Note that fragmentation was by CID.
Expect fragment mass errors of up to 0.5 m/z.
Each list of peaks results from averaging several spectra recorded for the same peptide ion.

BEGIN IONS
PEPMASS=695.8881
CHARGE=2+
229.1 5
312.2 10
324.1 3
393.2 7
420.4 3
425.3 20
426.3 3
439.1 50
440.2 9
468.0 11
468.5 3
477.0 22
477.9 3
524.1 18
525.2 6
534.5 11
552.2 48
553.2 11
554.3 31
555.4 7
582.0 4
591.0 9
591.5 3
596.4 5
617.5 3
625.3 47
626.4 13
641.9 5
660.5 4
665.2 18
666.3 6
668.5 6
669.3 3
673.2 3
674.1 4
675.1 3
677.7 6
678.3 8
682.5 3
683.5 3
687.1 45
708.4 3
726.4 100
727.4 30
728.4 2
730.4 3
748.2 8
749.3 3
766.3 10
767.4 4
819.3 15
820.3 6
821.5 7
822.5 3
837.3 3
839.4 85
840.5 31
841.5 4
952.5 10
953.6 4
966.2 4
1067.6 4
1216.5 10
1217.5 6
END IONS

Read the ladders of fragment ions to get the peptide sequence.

Precursor record: m/z 695.8881 | charge 2+ | neutral mass 1389.762 Da.

In the y series, reading runs from the C-terminus and begins at water plus a proton (19.018):
y2 312.2: +293.2 = a gap (could be H + R, in either order)
y3 425.3: +113.1 = L/I
y4 554.3: +129.0 = E
y5 625.3: +71.0 = A
y6 726.4: +101.1 = T
y7 839.4: +113.0 = L/I
y8 952.5: +113.1 = L/I
y9 1067.6: +115.1 = D
Whole peptide (MH+) minus the last y ion: 323.2 = a gap (could be H + W, in either order)

b ladder as read from the N-terminus, with a proton (1.007) as the base:
b ion 324.1: +323.1 = a gap (could be H + W, in either order)
b ion 439.1: +115.0 = D
b ion 552.2: +113.1 = L/I
b ion 665.2: +113.0 = L/I
b ion 766.3: +101.1 = T
b ion 837.3: +71.0 = A
b ion 1216.5: +379.2 = an unassigned stretch
Taking water and the last b ion from MH+ leaves 156.3 = R

Given the precursor mass, the b ion at 1216.5 and the y ion at 312.2 break bonds that are 136.9 apart: H

Partial sequence: <323.1>DLLTAELHR. Leu and Ile weigh the same, so both are written L.

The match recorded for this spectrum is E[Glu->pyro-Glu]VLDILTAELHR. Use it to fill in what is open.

E[Glu->pyro-Glu]VL weighs 323.185, for the gap of 323.1.
Calculated mass 1389.762 Da; observed 1389.762 Da.

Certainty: 99%
Fragment ions: 312.2 = y2, 425.3 = y3, 554.3 = y4, 625.3 = y5, 726.4 = y6, 839.4 = y7, 420.4 = y7++, 952.5 = y8, 477.0 = y8++, 1067.6 = y9, 534.5 = y9++, 591.0 = y10++, 324.1 = b3, 439.1 = b4, 552.2 = b5, 665.2 = b6, 766.3 = b7, 837.3 = b8, 1216.5 = b11, 708.4 = y6-H2O, 821.5 = y7-H2O, 468.0 = y8-H2O++, 748.2 = b7-H2O, 819.3 = b8-H2O, 524.1 = a5, 687.1 = precursor-H2O++, 426.3 = y3 isotope, 440.2 = b4 isotope, 553.2 = b5 isotope, 555.4 = y4 isotope, 626.4 = y5 isotope, 666.3 = b6 isotope, 727.4 = y6 isotope, 749.3 = b7-H2O isotope, 767.4 = b7 isotope, 820.3 = b8-H2O isotope, 840.5 = y7 isotope, 953.6 = y8 isotope, 1217.5 = b11 isotope